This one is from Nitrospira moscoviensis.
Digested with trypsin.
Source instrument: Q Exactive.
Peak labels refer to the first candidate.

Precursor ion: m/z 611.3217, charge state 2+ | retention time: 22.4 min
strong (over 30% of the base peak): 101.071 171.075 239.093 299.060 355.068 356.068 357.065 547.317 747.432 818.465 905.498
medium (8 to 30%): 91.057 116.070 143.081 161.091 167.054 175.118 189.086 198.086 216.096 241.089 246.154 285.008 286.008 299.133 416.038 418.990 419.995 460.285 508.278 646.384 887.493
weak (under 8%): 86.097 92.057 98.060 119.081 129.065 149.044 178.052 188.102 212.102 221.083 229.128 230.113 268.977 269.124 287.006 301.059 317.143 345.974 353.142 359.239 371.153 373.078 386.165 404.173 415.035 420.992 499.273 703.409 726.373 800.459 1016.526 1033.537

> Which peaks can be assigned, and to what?
175.118 y_1 +R, 246.154 y_2 +A, 359.239 y_3 +I, 460.285 y_4 +T, 547.317 y_5 +S, 646.384 y_6 +V, 747.432 y_7 +T, 818.465 y_8 +A, 905.498 y_9 +S, 189.086 b_2 +ST, 317.143 b_3 +Q, 404.173 b_4 +S, 229.128 y_2-NH3, 800.459 y_8-H2O, 887.493 y_9-H2O, 1016.526 y_10-NH3, 508.278 y_10-H2O 2+, 171.075 b_2-H2O, 299.133 b_3-H2O, 386.165 b_4-H2O, 161.091 a_2, 86.097 Imm-L/I, 101.071 Imm-Q

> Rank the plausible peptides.
1. STQSATVSTIAR (confident)

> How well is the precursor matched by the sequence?
Referenced to the computed m/z of 611.3253, the error is -5.9 ppm.

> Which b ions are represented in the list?
b2, b3 and b4.